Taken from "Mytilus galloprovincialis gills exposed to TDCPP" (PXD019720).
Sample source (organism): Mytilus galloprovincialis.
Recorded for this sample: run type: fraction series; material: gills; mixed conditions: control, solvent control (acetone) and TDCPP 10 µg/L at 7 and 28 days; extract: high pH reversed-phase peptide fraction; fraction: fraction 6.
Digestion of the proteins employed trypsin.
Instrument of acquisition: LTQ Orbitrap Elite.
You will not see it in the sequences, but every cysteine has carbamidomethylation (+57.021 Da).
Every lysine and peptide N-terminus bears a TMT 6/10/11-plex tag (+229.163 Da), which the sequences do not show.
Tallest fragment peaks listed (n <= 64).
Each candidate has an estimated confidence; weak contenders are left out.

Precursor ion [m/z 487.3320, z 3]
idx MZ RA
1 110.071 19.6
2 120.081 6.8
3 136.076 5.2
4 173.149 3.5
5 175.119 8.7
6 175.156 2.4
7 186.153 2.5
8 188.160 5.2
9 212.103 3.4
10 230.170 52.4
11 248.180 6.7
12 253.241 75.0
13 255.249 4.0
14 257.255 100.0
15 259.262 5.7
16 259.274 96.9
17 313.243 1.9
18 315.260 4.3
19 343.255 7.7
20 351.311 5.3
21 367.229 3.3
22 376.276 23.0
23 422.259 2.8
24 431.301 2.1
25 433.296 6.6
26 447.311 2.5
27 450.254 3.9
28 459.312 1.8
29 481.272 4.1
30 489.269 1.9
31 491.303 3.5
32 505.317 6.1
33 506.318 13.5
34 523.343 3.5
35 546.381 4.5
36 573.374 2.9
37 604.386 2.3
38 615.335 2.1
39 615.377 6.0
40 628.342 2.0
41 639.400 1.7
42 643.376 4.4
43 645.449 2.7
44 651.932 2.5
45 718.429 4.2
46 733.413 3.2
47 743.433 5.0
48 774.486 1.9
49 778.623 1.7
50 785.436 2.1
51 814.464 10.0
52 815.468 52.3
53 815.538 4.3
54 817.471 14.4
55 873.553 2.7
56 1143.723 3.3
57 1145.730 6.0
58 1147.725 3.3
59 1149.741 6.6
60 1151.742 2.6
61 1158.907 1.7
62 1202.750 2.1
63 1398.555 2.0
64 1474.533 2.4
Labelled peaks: 376.28 y1; 433.30 y2; 546.38 y3; 645.45 y4; 774.49 y5; 873.55 y6; 815.54 b3; 230.17 cleaved tag
Peptide call: KVEVIGK, very likely
PTMs: only the fixed ones | Molecular formula: C59[13C]12H125N12[15N]3O16 | Theoretical neutral mass: 1458.9742 Da | Precursor error: -0.0 ppm | Bonds covered: 6 of 6 | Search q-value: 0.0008 | Precursor neutral mass: 1458.974 Da | Residues the ladder does not order: none